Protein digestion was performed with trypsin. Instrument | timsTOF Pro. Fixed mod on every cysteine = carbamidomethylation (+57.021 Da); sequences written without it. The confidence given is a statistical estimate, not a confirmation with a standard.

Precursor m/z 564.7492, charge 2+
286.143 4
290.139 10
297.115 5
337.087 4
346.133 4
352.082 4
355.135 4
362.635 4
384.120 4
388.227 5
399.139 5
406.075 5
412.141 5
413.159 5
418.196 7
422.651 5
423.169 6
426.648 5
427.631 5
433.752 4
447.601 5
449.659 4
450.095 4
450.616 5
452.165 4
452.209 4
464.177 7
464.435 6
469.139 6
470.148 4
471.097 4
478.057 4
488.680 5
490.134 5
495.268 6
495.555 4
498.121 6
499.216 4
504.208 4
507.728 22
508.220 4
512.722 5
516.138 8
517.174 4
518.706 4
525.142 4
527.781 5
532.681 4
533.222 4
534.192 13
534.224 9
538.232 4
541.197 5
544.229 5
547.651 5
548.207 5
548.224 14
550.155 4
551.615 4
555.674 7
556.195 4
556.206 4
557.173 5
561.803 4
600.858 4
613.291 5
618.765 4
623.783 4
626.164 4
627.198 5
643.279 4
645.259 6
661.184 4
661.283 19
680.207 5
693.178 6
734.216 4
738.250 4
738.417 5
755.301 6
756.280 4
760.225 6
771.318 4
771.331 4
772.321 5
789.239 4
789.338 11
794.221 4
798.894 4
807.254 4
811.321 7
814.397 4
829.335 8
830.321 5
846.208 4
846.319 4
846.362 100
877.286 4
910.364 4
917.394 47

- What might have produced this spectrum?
  * NPAGQQDQDR (confidence 99%)

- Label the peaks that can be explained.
  y2 (290.139), y3 (418.196), y4 (533.222), y5 (661.283), y6 (789.338), y7 (846.362), y8 (917.394), y9 2+ (507.728), y5-H2O (643.279), y6-H2O (771.331), y6-NH3 (772.321), y7-NH3 (829.335), y9-NH3 2+ (499.216)